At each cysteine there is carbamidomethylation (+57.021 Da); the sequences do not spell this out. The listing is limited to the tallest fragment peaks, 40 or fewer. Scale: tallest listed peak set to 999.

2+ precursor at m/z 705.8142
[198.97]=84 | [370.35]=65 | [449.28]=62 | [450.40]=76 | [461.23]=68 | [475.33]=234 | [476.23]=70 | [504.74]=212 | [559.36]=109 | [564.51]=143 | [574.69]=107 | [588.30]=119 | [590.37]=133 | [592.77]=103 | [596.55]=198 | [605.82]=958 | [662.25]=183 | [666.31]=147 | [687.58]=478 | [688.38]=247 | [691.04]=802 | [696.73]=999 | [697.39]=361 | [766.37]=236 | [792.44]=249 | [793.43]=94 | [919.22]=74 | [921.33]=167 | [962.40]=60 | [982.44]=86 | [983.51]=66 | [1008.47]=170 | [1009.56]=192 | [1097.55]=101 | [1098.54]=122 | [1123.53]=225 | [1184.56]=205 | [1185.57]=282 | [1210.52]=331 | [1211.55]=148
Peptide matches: no peptide assigned

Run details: Taxon: Homo sapiens. Sample conditions: strain: MCF-7; material: cells; extract: immunoprecipitate, in-gel trypsin digest. Proteolytic enzyme: trypsin. MS2 resolution: low (0.5 m/z tolerance).